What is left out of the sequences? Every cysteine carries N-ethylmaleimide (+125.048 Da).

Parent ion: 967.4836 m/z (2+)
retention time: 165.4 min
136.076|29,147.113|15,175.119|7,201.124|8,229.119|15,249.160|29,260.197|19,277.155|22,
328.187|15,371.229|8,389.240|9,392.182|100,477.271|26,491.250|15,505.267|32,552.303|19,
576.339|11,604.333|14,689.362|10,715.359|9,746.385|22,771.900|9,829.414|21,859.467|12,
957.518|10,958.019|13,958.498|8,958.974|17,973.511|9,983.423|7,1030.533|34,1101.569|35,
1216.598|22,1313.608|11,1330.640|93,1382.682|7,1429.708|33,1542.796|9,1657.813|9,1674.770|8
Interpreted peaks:
147.113	y1
260.197	y2
389.240	y3
552.303	y4
689.362	y5
746.385	y6
859.467	y7
973.511	y8
1030.533	y9
1101.569	y10
1216.598	y11
1330.640	y12
1429.708	y13
715.359	y13++
1542.796	y14
771.900	y14++
1657.813	y15
829.414	y15++
277.155	b2
392.182	b3
505.267	b4
604.333	b5
1382.682	b13
1674.770	b15
371.229	y3-H2O
1313.608	y12-NH3
249.160	a2
477.271	a4
576.339	a5
958.974	precursor-NH3++
201.124	LD-CO internal
229.119	LD internal
328.187	DLV internal
136.076	imm. Y
Candidate sequences:
  YLDLVNDAGNLGHYEIK, firm
Mods: none
Formula: C87H132N22O28
Precursor mass error: -2.8 ppm
Intensity explained: 92%
Backbone bonds with an ion: 15 of 16

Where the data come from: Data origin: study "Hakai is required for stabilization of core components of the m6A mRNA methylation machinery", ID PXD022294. The sample under study is from Drosophila melanogaster. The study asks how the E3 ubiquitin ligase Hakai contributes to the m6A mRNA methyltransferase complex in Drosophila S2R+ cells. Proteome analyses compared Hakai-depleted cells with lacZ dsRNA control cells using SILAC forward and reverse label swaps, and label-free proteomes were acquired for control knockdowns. Recorded for this sample: strain: S2R+; material: cells; genotype: control knockdown (lacZ dsRNA). Protease used: trypsin. Spectra were recorded on Q Exactive Plus using HCD fragmentation.